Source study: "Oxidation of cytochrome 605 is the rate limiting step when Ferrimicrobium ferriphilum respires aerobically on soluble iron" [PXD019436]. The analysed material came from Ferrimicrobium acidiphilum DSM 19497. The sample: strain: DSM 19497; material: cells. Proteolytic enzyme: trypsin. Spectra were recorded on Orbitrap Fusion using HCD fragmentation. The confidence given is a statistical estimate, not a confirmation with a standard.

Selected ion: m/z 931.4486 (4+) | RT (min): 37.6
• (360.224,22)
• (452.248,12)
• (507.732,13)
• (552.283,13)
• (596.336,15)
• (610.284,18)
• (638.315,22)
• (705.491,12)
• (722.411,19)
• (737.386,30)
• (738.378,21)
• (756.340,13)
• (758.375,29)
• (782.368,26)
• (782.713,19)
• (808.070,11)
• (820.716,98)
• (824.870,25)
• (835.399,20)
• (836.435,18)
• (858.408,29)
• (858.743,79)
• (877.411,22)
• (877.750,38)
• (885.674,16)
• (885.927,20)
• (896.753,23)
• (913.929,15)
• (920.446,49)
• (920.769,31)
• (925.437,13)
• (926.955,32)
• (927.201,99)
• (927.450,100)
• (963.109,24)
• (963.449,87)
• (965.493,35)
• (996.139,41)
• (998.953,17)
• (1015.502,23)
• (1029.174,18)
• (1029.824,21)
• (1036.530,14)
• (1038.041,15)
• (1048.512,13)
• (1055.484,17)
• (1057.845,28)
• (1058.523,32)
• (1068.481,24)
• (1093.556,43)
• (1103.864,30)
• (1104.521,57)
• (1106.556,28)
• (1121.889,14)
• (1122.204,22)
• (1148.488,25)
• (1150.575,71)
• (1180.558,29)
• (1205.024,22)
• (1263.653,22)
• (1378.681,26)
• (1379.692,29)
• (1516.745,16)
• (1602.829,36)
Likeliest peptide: LATEHGATHSVDYEHFAELVHDLGGAEVVYDGVGK
How sure: high
Chemical formula: C165H244N44O55; Intensity explained: 64%; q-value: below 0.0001; Protein: Quinone oxidoreductase 1 (qorA, A0A0D8FQQ3); Protein positions: 178-212; Species: Ferrimicrobium acidiphilum; Precursor neutral mass: 3721.765 Da; Termini: one end was not made by the enzyme; Order taken from the database: L1-H5, G6-D12, Y13-E14, F16-V20, Y30-D31, G32-K35
Fragment annotation: [(360.22, "y4"), (552.28, "b5"), (610.28, "b12^2"), (638.32, "y6"), (737.39, "y7"), (756.34, "b14^2"), (758.38, "y15^2"), (782.37, "b21^3"), (820.72, "b22^3"), (824.87, "b15^2"), (835.40, "y23^3"), (858.41, "b23^3"), (858.74, "b23^3 isotope"), (877.41, "b24^3"), (877.75, "b24^3 isotope"), (920.45, "y18-17^2"), (926.96, "parent-18^4"), (927.20, "parent-17^4"), (927.45, "parent-17^4 isotope"), (963.11, "b27^3"), (965.49, "y9"), (996.14, "b28^3"), (1029.17, "b29^3"), (1036.53, "y10"), (1038.04, "y20^2"), (1057.85, "y30^3"), (1093.56, "y11"), (1104.52, "b20^2"), (1106.56, "y21^2"), (1150.58, "y12"), (1263.65, "y13"), (1378.68, "y14"), (1379.69, "y14 isotope")]